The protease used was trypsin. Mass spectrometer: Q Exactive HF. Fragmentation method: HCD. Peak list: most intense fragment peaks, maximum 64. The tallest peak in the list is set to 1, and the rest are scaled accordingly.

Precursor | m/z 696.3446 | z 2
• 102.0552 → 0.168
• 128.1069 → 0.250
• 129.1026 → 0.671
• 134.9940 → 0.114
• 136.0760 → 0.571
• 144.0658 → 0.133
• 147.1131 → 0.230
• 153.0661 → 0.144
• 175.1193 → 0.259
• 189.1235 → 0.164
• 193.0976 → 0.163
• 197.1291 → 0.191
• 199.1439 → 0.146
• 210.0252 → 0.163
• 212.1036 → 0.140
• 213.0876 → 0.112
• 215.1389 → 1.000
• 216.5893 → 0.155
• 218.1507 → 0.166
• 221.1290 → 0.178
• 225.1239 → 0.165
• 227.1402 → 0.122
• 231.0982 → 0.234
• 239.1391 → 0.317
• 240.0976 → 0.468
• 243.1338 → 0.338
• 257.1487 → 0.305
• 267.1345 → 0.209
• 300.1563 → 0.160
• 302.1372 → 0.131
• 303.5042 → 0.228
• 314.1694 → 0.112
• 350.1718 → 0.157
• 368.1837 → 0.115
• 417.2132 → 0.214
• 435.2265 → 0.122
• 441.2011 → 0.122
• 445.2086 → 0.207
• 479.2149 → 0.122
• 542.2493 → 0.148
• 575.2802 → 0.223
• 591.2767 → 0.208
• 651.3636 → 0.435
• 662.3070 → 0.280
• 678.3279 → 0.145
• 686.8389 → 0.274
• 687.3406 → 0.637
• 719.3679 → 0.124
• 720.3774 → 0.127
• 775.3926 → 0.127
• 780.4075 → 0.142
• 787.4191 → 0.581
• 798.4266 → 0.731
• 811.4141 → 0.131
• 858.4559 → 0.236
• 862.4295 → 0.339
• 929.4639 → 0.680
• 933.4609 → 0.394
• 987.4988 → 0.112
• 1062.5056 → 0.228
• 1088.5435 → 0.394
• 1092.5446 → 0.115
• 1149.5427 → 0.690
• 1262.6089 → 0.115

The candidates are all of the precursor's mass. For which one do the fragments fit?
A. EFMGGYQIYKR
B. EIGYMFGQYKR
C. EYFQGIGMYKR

B (EIGYMFGQYKR). Matched b and y ion counts: 1 for A, 9 for B and 1 for C.

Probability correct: 99%
Interpreted peaks:
ion	m/z
a2	215.1389
y6	798.4266
y9	1149.5427
y7	929.4639
p-H2O^2	687.3406
imm(Y)	136.0760
y5	651.3636
b2	243.1338
y1	175.1193
y9^2	575.2802
b4-H2O	445.2086
a1	102.0552
b2-H2O	225.1239
b3	300.1563
y8	1092.5446